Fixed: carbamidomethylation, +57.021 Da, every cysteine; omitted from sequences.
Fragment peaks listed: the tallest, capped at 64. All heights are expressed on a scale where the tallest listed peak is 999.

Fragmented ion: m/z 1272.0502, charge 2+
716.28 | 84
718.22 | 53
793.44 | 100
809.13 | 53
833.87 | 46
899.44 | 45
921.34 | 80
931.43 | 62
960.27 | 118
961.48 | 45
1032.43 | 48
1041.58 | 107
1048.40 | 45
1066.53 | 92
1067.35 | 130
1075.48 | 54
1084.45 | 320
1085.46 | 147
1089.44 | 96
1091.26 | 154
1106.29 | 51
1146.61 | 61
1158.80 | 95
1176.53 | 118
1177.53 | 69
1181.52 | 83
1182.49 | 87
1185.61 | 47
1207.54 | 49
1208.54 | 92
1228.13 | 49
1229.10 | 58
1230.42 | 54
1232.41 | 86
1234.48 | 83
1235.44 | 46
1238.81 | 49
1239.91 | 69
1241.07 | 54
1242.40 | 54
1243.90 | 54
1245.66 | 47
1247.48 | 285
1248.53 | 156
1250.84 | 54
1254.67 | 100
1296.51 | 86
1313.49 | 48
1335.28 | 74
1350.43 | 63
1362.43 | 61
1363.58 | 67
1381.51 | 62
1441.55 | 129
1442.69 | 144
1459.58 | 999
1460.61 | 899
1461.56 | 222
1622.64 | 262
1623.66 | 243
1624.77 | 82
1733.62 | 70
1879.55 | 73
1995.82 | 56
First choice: SFQVSDEQYPDATDEDLTSHMK, almost certain
Modifications: none | Monoisotopic mass: 2542.0806 Da | Precursor mass error: +2.1 ppm | Matched intensity: 67% | From protein: Osteopontin (Spp1, P10923) | Species: Mus musculus
Labelled peaks:
y6: 716.28
b7: 793.44
b8: 921.34
y16-H2O++: 931.43
y8: 960.27
y18-H2O++: 1032.43
y18++: 1041.58
b9-H2O: 1066.53
b9-NH3: 1067.35
y9: 1075.48
b9: 1084.45
b9 isotope: 1085.46
y19++: 1091.26
y10: 1176.53
y10 isotope: 1177.53
b10: 1181.52
y11-NH3: 1230.42
y11: 1247.48
y11 isotope: 1248.53
b11: 1296.51
b12-NH3: 1350.43
y12: 1362.43
y13-H2O: 1441.55
y13: 1459.58
y13 isotope: 1460.61
y14: 1622.64
y14 isotope: 1623.66
y15-NH3: 1733.62

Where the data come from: This one is from Mus musculus. Conditions of this sample: material: pulmonary artery smooth muscle cells; genotype: BMPR2 mutant, PERK conditional knockout; treatment: hypoxia. Proteins were cut into peptides with trypsin. MS/MS acquired on Orbitrap Fusion ETD. Fragment tolerance: 0.5 m/z.